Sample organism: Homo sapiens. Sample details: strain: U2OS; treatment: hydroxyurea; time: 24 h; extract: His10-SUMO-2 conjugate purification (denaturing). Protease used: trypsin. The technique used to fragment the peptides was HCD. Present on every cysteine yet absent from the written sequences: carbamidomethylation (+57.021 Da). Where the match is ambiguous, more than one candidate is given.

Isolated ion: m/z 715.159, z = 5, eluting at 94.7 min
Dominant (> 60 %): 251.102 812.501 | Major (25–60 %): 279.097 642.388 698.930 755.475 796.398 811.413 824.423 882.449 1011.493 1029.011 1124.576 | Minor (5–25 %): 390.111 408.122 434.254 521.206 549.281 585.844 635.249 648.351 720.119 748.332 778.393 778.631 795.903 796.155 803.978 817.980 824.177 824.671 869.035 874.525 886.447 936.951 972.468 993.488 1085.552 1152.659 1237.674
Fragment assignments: 434.254 = y3, 549.281 = y4, 648.351 = y5, 811.413 = y6, 882.449 = y7, 1011.493 = y8, 1124.576 = y9, 279.097 = b2, 993.488 = y8-H2O, 251.102 = a2
Leading candidate: DYIAYAHSTIMPRLSEEASQALIEAYVDMRK (prob. 90%)
PTMs: none; Cleavages seen: 8 of 30